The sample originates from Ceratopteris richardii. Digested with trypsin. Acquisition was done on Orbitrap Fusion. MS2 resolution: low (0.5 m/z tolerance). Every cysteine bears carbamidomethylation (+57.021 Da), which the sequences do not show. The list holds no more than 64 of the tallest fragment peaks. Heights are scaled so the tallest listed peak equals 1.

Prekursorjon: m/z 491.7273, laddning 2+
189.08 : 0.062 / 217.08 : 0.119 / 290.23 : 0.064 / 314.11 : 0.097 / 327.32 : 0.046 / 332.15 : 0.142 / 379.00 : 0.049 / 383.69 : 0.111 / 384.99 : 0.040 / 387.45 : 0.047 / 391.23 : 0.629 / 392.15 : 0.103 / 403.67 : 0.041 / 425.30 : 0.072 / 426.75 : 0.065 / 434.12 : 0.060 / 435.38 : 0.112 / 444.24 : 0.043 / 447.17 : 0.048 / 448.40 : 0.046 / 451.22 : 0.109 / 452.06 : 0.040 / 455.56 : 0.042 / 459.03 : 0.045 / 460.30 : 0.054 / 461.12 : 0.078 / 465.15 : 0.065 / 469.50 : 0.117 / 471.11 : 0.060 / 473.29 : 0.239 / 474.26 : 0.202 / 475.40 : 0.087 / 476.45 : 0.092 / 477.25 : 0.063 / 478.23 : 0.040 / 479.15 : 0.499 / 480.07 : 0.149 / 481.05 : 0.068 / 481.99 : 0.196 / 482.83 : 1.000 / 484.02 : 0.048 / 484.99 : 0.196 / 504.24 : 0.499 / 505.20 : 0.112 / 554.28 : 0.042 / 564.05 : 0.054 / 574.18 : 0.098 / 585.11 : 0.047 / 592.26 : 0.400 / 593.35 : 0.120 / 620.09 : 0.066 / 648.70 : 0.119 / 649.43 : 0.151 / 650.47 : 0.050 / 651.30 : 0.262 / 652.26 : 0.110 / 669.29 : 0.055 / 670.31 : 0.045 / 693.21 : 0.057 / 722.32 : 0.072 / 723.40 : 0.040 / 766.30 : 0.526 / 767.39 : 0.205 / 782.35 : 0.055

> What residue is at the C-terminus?
Arginine (R).

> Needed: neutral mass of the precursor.
981.440 Da, obtained as 2 × (m/z − 1.00728).

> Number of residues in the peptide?
The peptide is 8 residues long.

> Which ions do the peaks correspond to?
290.23 [y2] | 391.23 [y3] | 504.24 [y4] | 651.30 [y5] | 766.30 [y6] | 383.69 [y6++] | 217.08 [b2] | 332.15 [b3] | 479.15 [b4] | 592.26 [b5] | 693.21 [b6] | 314.11 [b3-H2O] | 461.12 [b4-H2O] | 574.18 [b5-H2O] | 189.08 [a2] | 482.83 [precursor-H2O++] | 392.15 [y3 iso1] | 480.07 [b4 iso1] | 505.20 [y4 iso1] | 593.35 [b5 iso1] | 652.26 [y5 iso1] | 767.39 [y6 iso1]

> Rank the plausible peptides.
DTDFITDR
Reliability: 99%